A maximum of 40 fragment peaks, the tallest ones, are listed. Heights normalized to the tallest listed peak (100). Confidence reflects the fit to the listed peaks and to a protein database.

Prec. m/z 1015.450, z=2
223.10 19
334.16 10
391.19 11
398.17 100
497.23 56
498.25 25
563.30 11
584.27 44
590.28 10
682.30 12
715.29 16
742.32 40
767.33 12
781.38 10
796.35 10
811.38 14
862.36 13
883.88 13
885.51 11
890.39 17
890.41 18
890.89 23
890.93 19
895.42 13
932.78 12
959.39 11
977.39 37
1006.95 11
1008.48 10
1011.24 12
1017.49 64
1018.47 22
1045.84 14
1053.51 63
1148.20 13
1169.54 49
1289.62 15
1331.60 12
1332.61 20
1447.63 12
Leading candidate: SYFVSDYDPTIEDSYTK
ID confidence: 0.99
Mods: none
From protein: Ras-related protein R-Ras (RRAS, P10301)
Species: Homo sapiens
Order taken from the database: S1-Y2, P9-I11, E12-D13, S14-K17
Marked peaks:
- b3, 398.17
- y9, 1053.51
- b4, 497.23
- b5, 584.27
- y6, 742.32
- b8, 977.39
- y4, 498.25
- y15^2+ iso1, 890.89
- y15^2+, 890.39
- y12-NH3^2+, 715.29
- b7, 862.36
- y11, 1331.60
- y13^2+, 767.33
- b8-H2O, 959.39
- precursor-NH3^2+, 1006.95

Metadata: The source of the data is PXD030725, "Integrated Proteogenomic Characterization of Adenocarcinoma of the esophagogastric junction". Organism of origin: Homo sapiens. Sample conditions: material: esophagogastric junction tissue. Protein cleavage by trypsin. Instrument of acquisition: autoflex.